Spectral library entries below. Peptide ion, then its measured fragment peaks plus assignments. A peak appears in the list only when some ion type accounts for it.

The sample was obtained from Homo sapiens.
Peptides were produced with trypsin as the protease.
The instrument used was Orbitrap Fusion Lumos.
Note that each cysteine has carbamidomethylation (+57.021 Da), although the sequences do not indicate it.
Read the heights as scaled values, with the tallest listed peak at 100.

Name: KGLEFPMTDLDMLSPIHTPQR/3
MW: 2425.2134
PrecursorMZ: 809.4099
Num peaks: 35
175.118 9 y1
201.123 4 internal-LS
221.103 4 internal-HT-H2O
239.113 4 internal-HT
245.131 4 internal-ML
299.205 4 b3
310.665 6 y5-H2O²⁺
319.670 15 y5²⁺
400.229 23 y3
415.735 8 y7-H2O²⁺
424.739 22 y7²⁺
428.252 7 b4
468.253 23 y8²⁺
501.274 21 y4
558.283 7 b5-NH3
575.315 30 b5
590.317 5 y10²⁺
624.296 12 b11²⁺
638.333 28 y5
673.280 18 internal-PMTDLD
751.416 6 y6
803.403 19 b7
848.466 100 y7
904.455 9 b8
926.451 25 y16²⁺
935.497 73 y8
999.981 10 y17²⁺
1019.479 26 b9
1048.580 24 y9
1132.569 6 b10
1247.588 60 b11
1294.643 11 y11
1378.623 27 b12
1491.720 6 b13
1578.732 9 b14
ID confidence: 99%

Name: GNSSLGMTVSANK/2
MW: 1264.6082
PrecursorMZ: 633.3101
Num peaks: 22
129.102 35 y1-H2O
130.086 11 y1-NH3
147.112 20 y1
155.045 10 b2-NH3
172.071 23 b2
240.134 23 internal-SLG-H2O
241.090 6 b3-H2O
258.143 7 internal-SLG
259.106 9 b3
261.155 13 y2
328.126 14 b4-H2O
329.109 7 b4-NH3
332.192 11 y3
419.226 25 y4
518.298 11 y5
619.339 33 y6
624.305 16 precursor-H2O²⁺
624.801 17 precursor-NH3²⁺
807.402 100 y8
920.487 31 y9
1007.504 16 y10
1094.552 16 y11
ID confidence: 99%

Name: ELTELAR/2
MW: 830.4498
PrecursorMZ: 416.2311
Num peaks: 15
102.055 11 a1
158.092 12 y1-NH3
175.118 76 y1
215.139 60 a2
225.123 15 b2-H2O
229.129 7 y2-NH3
243.134 8 b2
246.156 36 y2
326.170 14 b3-H2O
342.212 4 y3-NH3
359.240 62 y3
470.273 19 y4-H2O
488.282 50 y4
571.318 6 y5-H2O
589.330 100 y5
ID confidence: 99%

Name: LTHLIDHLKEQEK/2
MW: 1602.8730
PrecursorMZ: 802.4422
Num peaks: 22
223.157 18 internal-HL-CO
251.151 29 internal-HL
276.156 13 y2
334.190 21 b3-H2O
352.200 100 b3
387.187 15 y3-NH3
465.287 41 b4
515.244 13 y4-H2O
533.259 18 y4
661.354 23 y5
693.399 21 b6
695.386 58 y11²⁺
729.396 23 b12²⁺
793.440 17 precursor-H2O²⁺
793.943 20 precursor-NH3²⁺
830.457 20 b7
911.503 44 y7
943.546 18 b8
1026.530 52 y8
1071.647 16 b9
1139.621 54 y9
1252.704 37 y10
ID confidence: 99%